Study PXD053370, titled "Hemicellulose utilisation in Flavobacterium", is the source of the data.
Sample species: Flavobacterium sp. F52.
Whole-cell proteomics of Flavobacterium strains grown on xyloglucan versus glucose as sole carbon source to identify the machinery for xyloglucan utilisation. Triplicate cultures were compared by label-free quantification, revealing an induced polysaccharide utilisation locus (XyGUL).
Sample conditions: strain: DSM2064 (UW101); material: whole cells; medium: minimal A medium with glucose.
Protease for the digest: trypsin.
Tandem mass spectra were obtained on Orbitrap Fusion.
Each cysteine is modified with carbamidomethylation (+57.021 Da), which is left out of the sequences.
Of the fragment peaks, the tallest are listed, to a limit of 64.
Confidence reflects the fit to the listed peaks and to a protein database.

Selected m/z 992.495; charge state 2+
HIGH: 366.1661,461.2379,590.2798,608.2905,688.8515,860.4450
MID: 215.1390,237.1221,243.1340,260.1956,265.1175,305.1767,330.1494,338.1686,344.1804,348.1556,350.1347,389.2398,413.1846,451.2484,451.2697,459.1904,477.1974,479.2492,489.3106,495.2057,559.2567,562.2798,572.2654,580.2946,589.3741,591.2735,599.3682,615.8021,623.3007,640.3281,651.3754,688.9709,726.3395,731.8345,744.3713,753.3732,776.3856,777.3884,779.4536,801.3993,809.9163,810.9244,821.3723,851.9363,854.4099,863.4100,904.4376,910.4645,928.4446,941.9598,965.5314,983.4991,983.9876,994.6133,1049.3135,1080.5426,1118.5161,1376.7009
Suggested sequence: TYTIEPAQDGEKYVELK
How sure: confident
Modifications: none
Elemental formula: C89H138N20O31
Explained intensity: 69%
Bond coverage: 13 of 16
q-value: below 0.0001
Annotation:
ion	m/z
b5+	608.29
y15++	860.45
y12++	688.85
b4-H2O+	461.24
b3+	366.17
b5-H2O+	590.28
y13++	753.37
y12+	1376.70
y14++	809.92
y3+	389.24
parent-NH3++	983.99
b4+	479.25
b3-H2O+	348.16
int(TIE)	344.18
y8+	965.53
parent-H2O++	983.50
b2+	265.12
y2+	260.20
a5+	580.29
y13-H2O++	744.37
y5+	651.38
a2+	237.12
y6+	779.45
b8+	904.44
y9+	1080.54
b7+	776.39
y14-NH3++	801.40
a3+	338.17
int(TI)	215.14
y11++	640.33
int(IE)	243.13
y15-NH3++	851.94
y16++	941.96